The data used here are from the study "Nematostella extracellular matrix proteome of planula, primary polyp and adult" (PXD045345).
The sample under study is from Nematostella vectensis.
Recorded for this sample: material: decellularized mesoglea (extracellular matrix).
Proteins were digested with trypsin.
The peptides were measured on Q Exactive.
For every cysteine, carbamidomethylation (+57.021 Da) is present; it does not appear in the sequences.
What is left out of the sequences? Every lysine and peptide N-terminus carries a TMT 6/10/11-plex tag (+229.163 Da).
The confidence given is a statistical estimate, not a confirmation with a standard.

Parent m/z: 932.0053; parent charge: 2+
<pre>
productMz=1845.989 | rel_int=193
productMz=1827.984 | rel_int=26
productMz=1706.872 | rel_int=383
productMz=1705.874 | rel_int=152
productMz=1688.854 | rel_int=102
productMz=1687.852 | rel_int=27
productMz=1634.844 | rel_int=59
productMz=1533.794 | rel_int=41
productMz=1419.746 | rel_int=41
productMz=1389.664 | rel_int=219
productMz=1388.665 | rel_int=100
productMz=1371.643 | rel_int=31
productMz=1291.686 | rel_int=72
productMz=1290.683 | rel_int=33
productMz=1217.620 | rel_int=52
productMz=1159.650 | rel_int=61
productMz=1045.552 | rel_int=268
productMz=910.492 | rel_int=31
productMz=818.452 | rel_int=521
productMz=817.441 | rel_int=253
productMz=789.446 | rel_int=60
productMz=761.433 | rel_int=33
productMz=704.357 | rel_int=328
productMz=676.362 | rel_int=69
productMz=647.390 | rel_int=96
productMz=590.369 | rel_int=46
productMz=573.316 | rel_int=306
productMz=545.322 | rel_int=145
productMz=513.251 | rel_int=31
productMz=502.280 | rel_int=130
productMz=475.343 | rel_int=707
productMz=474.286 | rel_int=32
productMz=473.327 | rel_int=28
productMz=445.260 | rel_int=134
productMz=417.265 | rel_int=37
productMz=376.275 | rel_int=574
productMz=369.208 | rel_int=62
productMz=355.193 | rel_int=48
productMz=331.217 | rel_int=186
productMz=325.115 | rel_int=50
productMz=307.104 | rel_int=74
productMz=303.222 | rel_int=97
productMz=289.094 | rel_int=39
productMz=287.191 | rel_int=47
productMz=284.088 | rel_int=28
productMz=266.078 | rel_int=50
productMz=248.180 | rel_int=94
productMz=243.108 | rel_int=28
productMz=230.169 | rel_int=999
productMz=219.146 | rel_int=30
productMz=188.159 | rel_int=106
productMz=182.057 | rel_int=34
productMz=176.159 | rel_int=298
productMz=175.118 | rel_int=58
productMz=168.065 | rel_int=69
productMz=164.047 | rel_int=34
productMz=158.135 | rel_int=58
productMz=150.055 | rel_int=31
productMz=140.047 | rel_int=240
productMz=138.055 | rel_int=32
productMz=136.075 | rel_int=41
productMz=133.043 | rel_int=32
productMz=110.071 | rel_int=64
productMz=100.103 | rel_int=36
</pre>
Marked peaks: 376.275 is y1 +K | 475.343 is y2 +V | 590.369 is y3 +D | 647.390 is y4 +G | 761.433 is y5 +N | 818.452 is y6 +G | 1159.650 is y9 +LLD | 1290.683 is y10 +M | 331.217 is b1 +T | 445.260 is b2 +N | 502.280 is b3 +G | 573.316 is b4 +A | 704.357 is b5 +M | 817.441 is b6 +L | 1045.552 is b8 +LD | 1388.665 is b12 | 1371.643 is b12-NH3 | 303.222 is a1 | 417.265 is a2 | 474.286 is a3 | 545.322 is a4 | 676.362 is a5 | 789.446 is a6 | 243.108 is int. NGA | 230.169 is whole tag
Proposed peptides:
1. TNGAMLLDGNGDVK, probability 0.99
Modified residues: only the fixed ones
Elemental formula: C73[13C]8H137N19[15N]2O26S
Precursor mass error: -0.7 ppm
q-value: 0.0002
From protein: glutamate carboxypeptidase II (NEMVEDRAFT_v1g164727, A7S002)
Location: 67-80
Organism: Nematostella vectensis
Neutral mass: 1861.996 Da
Residues the ladder does not order: L7-D8